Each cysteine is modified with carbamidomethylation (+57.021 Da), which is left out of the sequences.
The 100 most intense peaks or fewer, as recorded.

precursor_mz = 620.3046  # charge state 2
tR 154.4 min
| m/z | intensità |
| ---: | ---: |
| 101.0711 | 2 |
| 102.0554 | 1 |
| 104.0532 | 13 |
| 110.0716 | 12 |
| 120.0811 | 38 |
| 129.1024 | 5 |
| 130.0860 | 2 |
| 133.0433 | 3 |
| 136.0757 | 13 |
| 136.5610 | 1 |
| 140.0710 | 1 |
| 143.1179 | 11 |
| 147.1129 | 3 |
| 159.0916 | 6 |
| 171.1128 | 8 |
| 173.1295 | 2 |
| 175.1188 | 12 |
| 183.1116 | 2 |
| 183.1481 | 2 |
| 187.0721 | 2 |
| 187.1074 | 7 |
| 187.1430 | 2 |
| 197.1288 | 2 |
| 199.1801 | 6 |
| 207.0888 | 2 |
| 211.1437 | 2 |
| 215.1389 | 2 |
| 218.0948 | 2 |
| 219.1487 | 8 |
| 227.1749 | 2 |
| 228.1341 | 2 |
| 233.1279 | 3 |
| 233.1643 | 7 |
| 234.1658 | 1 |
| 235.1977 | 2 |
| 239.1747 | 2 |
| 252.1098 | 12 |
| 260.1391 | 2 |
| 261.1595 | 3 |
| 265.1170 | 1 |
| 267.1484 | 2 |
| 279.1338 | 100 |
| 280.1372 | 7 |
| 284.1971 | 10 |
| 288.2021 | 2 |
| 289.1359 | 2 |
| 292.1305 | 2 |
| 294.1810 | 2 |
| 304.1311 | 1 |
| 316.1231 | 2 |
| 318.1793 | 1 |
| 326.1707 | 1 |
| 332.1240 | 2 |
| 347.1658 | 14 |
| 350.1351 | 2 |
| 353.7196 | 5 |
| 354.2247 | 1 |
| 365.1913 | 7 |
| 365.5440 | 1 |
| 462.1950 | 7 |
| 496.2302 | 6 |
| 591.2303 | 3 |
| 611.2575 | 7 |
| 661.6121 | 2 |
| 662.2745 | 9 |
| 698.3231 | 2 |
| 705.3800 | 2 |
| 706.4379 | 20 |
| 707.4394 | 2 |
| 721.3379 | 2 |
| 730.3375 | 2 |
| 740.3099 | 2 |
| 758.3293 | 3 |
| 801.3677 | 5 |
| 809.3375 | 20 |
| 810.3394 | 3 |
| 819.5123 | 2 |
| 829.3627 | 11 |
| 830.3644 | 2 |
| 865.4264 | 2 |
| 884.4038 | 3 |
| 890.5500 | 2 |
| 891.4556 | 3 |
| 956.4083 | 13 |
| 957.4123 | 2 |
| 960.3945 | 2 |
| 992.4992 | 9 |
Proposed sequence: GLLFFAEN(+0.98)GDR, probability 99%
Chemical formula: C56H82N14O18
Calculated mass: 1238.5932 Da
Precursor error: +1.2 ppm
Share of listed intensity explained: 29%
Backbone bonds with an ion: 8 of 10
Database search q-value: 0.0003
Protein: Laminin subunit alpha-3 (LAMA3, Q16787)
Protein's organism: Homo sapiens
Peak identities: 102.0554 = imm E; 120.0811 = imm F; 143.1179 = a2; 171.1128 = b2; 175.1188 = y1; 284.1971 = b3; 347.1658 = y3; 462.1950 = y4; 591.2303 = y5; 662.2745 = y6; 809.3375 = y7; 810.3394 = y7 13C; 956.4083 = y8; 957.4123 = y8 13C

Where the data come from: The sample analysed here came from Homo sapiens. Sample details: material: tumor tissue; clinical group: adamantinomatous craniopharyngioma. Cleaved with trypsin. Instrument used: Q Exactive Plus. Fragmentation used: HCD.